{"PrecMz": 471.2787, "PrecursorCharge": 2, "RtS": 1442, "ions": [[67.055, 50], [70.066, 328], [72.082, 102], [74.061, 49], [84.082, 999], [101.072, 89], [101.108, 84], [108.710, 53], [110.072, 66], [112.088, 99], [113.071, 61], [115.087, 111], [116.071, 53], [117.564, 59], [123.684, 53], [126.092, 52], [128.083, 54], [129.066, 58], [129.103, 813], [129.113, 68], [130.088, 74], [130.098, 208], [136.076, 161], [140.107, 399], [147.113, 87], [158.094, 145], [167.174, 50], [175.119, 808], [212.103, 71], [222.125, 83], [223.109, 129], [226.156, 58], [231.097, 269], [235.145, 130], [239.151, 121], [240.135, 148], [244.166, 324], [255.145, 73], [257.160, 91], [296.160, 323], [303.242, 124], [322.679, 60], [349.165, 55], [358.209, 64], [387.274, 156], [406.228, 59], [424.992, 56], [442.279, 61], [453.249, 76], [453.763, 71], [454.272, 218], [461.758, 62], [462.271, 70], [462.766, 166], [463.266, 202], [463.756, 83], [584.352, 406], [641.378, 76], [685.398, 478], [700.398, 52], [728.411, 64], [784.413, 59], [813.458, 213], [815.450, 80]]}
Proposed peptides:
* KQTPK(prop)QR	90%
Modifications: propionylation on K5; Formula: C40H72N14O12; Calculated mass: 940.5454 Da; Precursor mass error: -2.7 ppm; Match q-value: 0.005; Precursor neutral mass: 940.543 Da; Order not fixed by the main ion series: P4-Q6
Identified fragments: imm K-NH3 at 84.082; y1 at 175.119; y5 at 685.398; y4 at 584.352; imm P at 70.066; y6 at 813.458; precursor-NH3^2+ at 462.766; b2-NH3 at 240.135; y1-NH3 at 158.094; b2-H2O at 239.151; imm R-NH3 at 112.088; b2 at 257.160; imm Q at 101.072; a1 at 101.108; precursor-H2O^2+ at 462.271; imm R at 129.113; b3 at 358.209; imm T at 74.061

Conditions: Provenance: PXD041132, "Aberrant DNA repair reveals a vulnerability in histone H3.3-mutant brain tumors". This sample is of Homo sapiens origin. Sample details: strain: U2OS; material: cells (histone gel bands from total extract). Enzyme used for proteolysis: trypsin. These are HCD spectra acquired on Q Exactive HF.